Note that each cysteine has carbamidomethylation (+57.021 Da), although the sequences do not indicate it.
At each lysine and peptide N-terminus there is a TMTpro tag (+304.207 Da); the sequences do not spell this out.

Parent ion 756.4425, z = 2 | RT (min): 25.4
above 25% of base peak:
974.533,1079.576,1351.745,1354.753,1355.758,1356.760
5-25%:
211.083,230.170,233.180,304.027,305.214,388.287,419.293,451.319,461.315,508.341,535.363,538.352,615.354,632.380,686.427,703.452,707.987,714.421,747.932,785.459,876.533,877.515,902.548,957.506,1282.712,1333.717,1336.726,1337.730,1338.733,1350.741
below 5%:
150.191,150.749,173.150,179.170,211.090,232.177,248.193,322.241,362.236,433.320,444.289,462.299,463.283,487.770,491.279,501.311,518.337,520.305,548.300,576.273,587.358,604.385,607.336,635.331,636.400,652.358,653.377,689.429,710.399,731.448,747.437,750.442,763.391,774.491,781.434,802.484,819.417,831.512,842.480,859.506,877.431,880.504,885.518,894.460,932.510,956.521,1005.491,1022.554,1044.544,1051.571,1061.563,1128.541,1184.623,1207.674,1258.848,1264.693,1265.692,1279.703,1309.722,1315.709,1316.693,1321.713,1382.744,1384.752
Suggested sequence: RGNVAGDSK
Conf.: 99%
PTMs: only the fixed ones
Calculated monoisotopic mass: 1510.8713 Da
Error: -0.6 ppm
Intensity explained: 37%
Marked peaks: y1 (451.319), y2 (538.352), y3 (653.377), y4 (710.399), y5 (781.434), y6 (880.504), y8 (1051.571), b1 (461.315), b2 (518.337), b3 (632.380), b4 (731.448), b5 (802.484), b6 (859.506), b7 (974.533), b7^2 (487.770), b8 (1061.563), b2-NH3 (501.311), b3-NH3 (615.354), b4-NH3 (714.421), b5-NH3 (785.459), b6-NH3 (842.480), b7-H2O (956.521), b7-NH3 (957.506), b8-NH3 (1044.544), a1 (433.320), a3 (604.385), a4 (703.452), a5 (774.491), a6 (831.512), precursor-H2O^2 (747.437), precursor-NH3^2 (747.932), cleaved tag (305.214)
Probably mixed in: GEGSQNQGK/2 at m/z 756.92, with b2 (491.279), y2 (508.341), b3 (548.300), b4 (635.331), y3 (636.400), y4 (750.442), b5 (763.391), b6 (877.431), b7 (1005.491), y7 (1022.554)

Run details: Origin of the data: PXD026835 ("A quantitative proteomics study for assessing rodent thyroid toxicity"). The biological material was derived from Rattus norvegicus. Sample details: strain: Wistar (RjHan:WI), male; material: liver; fraction: 2. Proteolysis was carried out with trypsin. Mass spectrometer Q Exactive HF, fragmentation HCD.